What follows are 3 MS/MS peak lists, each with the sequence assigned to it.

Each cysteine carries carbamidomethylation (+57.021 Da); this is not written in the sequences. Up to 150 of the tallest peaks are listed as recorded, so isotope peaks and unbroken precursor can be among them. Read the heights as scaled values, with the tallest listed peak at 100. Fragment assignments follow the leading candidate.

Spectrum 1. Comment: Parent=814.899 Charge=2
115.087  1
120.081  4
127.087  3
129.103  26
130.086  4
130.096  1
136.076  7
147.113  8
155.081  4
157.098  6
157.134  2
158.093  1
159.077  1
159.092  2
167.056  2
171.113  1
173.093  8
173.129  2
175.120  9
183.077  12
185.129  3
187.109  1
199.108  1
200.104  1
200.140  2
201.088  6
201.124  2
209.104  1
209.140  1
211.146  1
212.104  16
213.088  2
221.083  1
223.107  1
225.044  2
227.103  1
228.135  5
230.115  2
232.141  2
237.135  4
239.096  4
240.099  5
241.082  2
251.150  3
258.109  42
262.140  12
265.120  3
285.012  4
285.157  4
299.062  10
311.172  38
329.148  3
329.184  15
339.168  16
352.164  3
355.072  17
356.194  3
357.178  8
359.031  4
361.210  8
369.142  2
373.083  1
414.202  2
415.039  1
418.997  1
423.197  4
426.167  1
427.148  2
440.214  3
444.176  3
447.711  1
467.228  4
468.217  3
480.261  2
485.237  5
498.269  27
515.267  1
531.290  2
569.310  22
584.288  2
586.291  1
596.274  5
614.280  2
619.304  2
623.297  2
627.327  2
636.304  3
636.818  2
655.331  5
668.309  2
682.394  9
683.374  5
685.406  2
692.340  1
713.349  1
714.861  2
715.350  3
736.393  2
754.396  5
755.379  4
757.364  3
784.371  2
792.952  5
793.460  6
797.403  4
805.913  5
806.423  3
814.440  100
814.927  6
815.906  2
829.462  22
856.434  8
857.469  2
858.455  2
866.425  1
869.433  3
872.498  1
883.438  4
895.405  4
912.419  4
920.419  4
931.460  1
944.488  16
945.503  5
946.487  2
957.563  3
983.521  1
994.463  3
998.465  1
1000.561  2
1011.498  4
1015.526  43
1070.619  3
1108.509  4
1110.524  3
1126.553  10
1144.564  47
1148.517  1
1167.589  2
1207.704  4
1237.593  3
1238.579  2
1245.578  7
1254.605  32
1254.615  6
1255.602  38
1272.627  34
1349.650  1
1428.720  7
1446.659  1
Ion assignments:
- 147.113: y1 +K
- 262.140: y2 +D
- 361.210: y3 +V
- 498.269: y4 +H
- 569.310: y5 +A
- 682.394: y6 +L
- 829.462: y7 +F
- 944.488: y8 +D
- 1015.526: y9 +A
- 1144.564: y10 +E
- 1272.627: y11 +Q
- 636.818: y11^2+
- 1428.720: y13 +GV
- 714.861: y13^2+
- 201.088: b2 +EA
- 258.109: b3 +G
- 357.178: b4 +V
- 485.237: b5 +Q
- 614.280: b6 +E
- 129.103: y1-H2O
- 130.086: y1-NH3
- 480.261: y4-H2O
- 1126.553: y10-H2O
- 1254.615: y11-H2O
- 1255.602: y11-NH3
- 183.077: b2-H2O
- 240.099: b3-H2O
- 339.168: b4-H2O
- 467.228: b5-H2O
- 596.274: b6-H2O
- 1349.650: b13-H2O
- 173.093: a2
- 230.115: a3
- 329.184: a4
- 157.098: GV internal
- 157.134: LA-CO internal
- 185.129: LA internal
- 200.140: VQ-CO internal
- 209.104: AH internal
- 209.140: HV-CO internal
- 228.135: VQ internal
- 237.135: HV internal
- 285.157: GVQ internal
- 329.148: QEA internal
- 352.164: HVD internal
- 356.194: AGVQ internal
- 414.202: GVQE internal
- 444.176: QEAD internal
- 120.081: F immonium
Candidates, best first:
#1 EAGVQEADFLAHVDK (almost certain, 99%)
Intensity explained: 53%

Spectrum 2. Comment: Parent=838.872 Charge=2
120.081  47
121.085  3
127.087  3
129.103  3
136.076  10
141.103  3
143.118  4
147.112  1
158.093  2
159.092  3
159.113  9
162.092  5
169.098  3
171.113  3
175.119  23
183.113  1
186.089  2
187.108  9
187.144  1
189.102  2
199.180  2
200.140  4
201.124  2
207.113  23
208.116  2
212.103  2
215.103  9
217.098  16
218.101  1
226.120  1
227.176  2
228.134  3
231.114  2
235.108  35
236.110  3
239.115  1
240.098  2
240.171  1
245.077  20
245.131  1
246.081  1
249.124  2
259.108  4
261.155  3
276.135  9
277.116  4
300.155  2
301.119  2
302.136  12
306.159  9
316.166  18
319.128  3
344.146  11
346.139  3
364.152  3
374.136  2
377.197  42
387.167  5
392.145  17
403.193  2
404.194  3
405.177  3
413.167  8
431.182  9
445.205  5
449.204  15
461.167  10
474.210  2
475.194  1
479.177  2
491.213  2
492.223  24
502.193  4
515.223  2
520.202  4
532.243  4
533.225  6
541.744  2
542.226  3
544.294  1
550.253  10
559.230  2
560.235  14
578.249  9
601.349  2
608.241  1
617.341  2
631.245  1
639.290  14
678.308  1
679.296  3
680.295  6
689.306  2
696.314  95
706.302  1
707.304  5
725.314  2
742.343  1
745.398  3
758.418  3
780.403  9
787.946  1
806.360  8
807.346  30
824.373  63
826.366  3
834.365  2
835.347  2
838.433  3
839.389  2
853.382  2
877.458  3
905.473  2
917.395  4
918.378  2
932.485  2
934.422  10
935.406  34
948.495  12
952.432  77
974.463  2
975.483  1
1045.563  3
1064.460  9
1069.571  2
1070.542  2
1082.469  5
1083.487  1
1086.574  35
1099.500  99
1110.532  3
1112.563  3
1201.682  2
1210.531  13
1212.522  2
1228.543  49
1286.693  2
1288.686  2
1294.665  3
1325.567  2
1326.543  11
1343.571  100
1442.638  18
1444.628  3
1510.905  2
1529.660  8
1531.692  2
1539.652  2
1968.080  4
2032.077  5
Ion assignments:
- 175.119: y1 +R
- 306.159: y2 +M
- 377.197: y3 +A
- 492.223: y4 +D
- 639.290: y5 +F
- 696.314: y6 +G
- 824.373: y7 +Q
- 952.432: y8 +Q
- 1099.500: y9 +F
- 550.253: y9^2+
- 1228.543: y10 +E
- 1343.571: y11 +D
- 1442.638: y12 +V
- 1529.660: y13 +S
- 235.108: b2 +FS
- 449.204: b4 +VD
- 578.249: b5 +E
- 725.314: b6 +F
- 853.382: b7 +Q
- 158.093: y1-NH3
- 474.210: y4-H2O
- 475.194: y4-NH3
- 678.308: y6-H2O
- 806.360: y7-H2O
- 807.346: y7-NH3
- 934.422: y8-H2O
- 935.406: y8-NH3
- 1082.469: y9-NH3
- 541.744: y9-NH3^2+
- 1210.531: y10-H2O
- 1325.567: y11-H2O
- 1326.543: y11-NH3
- 217.098: b2-H2O
- 316.166: b3-H2O
- 560.235: b5-H2O
- 707.304: b6-H2O
- 207.113: a2
- 159.113: SV-CO internal
- 169.098: SV-H2O internal
- 186.089: QG internal
- 187.108: SV internal
- 215.103: VD internal
- 245.077: DE internal
- 249.124: EF-CO internal
- 259.108: EF-H2O internal
- 276.135: FQ internal
- 277.116: EF internal
- 302.136: SVD internal
- 344.146: VDE internal
- 374.136: DEF-H2O internal
- 387.167: EFQ-H2O internal
- 392.145: DEF internal
- 404.194: FQQ internal
- 405.177: EFQ internal
- 491.213: VDEF internal
- 520.202: DEFQ internal
- 120.081: F immonium
- 121.085: F immonium 13C
- 208.116: a2 13C
- 218.101: b2-H2O 13C
- 236.110: b2 13C
- 246.081: DE internal 13C
Candidates, best first:
#1 FSVDEFQQGFDAMR (almost certain, 99%)
Intensity explained: 78%

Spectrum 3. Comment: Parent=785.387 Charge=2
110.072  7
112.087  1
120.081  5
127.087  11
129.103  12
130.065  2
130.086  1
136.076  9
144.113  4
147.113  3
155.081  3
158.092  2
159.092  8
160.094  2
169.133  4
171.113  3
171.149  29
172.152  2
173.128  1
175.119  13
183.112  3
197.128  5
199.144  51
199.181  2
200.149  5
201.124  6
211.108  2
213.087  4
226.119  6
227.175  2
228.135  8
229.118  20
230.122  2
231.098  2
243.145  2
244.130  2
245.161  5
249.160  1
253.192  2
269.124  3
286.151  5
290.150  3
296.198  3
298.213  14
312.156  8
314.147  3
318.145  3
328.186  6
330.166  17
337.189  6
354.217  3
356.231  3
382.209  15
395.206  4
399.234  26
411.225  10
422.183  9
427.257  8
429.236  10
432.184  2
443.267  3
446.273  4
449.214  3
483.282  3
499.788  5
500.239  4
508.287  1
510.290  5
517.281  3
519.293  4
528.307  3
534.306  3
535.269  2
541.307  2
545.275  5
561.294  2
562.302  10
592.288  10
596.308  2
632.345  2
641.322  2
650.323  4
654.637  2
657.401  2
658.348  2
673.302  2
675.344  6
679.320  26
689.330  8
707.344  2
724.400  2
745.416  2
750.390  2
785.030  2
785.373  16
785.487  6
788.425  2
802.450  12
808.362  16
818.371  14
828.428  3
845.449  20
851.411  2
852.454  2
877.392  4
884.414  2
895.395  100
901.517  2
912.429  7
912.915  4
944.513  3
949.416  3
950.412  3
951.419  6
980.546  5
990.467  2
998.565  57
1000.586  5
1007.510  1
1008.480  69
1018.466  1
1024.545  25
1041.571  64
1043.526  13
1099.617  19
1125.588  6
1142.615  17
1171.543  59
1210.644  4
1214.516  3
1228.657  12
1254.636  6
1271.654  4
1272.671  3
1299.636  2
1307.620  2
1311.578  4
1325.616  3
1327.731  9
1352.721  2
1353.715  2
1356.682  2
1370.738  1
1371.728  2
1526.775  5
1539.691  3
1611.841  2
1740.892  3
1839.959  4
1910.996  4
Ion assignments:
- 175.119: y1 +R
- 1171.543: y10
- 399.234: b4
- 675.344: b6 +FE
- 845.449: b8 +GI
- 158.092: y1-NH3
- 382.209: b4-NH3
- 828.428: b8-NH3
- 689.330: b13-H2O^2+
- 112.087: R-NH3 immonium
- 120.081: F immonium
- 136.076: Y immonium
Candidates, best first:
#1 KGNVFEGIADYNSR (highly likely, 90%)
Intensity explained: 14%

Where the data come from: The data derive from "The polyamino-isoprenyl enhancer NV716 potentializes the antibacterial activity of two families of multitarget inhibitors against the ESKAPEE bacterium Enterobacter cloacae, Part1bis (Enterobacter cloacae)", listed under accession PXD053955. The material is from Enterobacter cloacae. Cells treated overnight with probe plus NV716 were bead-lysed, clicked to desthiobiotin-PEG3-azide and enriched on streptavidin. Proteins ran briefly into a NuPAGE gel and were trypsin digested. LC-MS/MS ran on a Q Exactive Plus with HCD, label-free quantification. The peptides come from proteins digested with trypsin. For these measurements the instrument was Q Exactive Plus. Fragment peaks have been charge-reduced to 1+ wherever their charge could be determined.